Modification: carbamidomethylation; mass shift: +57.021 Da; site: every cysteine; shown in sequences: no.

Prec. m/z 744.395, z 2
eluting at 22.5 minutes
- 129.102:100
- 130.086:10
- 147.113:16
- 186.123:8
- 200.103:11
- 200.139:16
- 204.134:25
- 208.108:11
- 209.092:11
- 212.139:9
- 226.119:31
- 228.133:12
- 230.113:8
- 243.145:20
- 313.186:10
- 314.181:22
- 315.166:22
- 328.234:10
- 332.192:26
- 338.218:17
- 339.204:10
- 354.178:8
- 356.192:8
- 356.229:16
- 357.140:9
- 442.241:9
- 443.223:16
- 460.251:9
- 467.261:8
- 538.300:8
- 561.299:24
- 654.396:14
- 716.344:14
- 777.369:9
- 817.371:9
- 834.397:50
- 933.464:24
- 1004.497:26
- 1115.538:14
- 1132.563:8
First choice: KNIQAVGSETQQGK 0.99
Molecular formula: C61H106N20O23; Backbone bonds with an ion: 11 of 13; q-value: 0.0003; Neutral mass: 1486.775 Da; Order not fixed by the main ion series: K1-N2, S8-E9
Marked peaks:
129.102	y1-H2O
130.086	y1-NH3
147.113	y1
186.123	y2-H2O
200.103	internal-QA
200.139	internal-NI-CO
204.134	y2
226.119	b2-NH3
228.133	internal-NI
230.113	internal-TQ
243.145	b2
313.186	internal-IQA
314.181	y3-H2O
315.166	y3-NH3
328.234	a3
332.192	y3
338.218	b3-H2O
339.204	b3-NH3
356.192	internal-NIQ
356.229	b3
442.241	y4-H2O
443.223	y4-NH3
460.251	y4
467.261	b4-NH3
538.300	b5-NH3
561.299	y5
654.396	b6
777.369	y7
817.371	y8-NH3
834.397	y8
933.464	y9
1004.497	y10
1115.538	y11-NH3
1132.563	y11

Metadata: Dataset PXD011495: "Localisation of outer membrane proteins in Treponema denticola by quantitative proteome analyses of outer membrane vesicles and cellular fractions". The analysed material came from Treponema denticola ATCC 35405. Proteins were subjected to digestion with trypsin. Peptides were fragmented with HCD and the spectra were recorded on Q Exactive.